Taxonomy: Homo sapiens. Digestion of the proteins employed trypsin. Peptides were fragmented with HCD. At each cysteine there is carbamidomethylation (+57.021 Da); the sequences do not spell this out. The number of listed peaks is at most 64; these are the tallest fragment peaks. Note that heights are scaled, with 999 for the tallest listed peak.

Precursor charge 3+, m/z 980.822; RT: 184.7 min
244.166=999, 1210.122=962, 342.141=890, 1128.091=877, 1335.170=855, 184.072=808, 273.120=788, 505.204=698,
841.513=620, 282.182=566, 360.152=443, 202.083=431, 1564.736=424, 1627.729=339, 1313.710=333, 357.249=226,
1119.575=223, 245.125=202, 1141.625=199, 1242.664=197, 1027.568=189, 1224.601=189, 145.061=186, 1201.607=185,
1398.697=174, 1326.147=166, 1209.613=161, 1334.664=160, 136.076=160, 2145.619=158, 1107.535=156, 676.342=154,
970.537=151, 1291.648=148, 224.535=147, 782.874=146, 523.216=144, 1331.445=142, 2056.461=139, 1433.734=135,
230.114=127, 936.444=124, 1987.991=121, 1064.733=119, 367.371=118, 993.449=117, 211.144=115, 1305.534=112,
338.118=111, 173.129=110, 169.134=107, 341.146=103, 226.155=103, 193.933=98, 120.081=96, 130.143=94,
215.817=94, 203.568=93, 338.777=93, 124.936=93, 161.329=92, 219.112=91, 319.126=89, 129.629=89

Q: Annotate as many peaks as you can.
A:
y2 244.166
y3 357.249
y8 841.513
y10 1027.568
y11 1141.625
y12 1242.664
y13 1313.710
y21++ 1128.091
y22++ 1209.613
y24++ 1334.664
y26++ 1398.697
b1 145.061
b2 202.083
b3 273.120
b4 360.152
b5 523.216
b14 1627.729
y2-H2O 226.155
y21-NH3++ 1119.575
y24-NH3++ 1326.147
b2-H2O 184.072
b4-H2O 342.141
b5-H2O 505.204
a3 245.125
internal-LP 211.144
internal-QT 230.114
immonium Y 136.076

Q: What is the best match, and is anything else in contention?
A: (carb)-TGASYYGEQTLHYIATNGESAVVQLPK - very high, 99%

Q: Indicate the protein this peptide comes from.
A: Eukaryotic translation initiation factor 2A (EIF2A, Q9BY44), residues 246 to 272.

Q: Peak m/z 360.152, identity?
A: That's b4 at m/z 360.152, in other words the first 4 residues (TGAS), charge 1+.

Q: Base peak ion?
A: The signal at m/z 244.166 corresponds to y2, namely the last 2 residues (PK), charge 1+.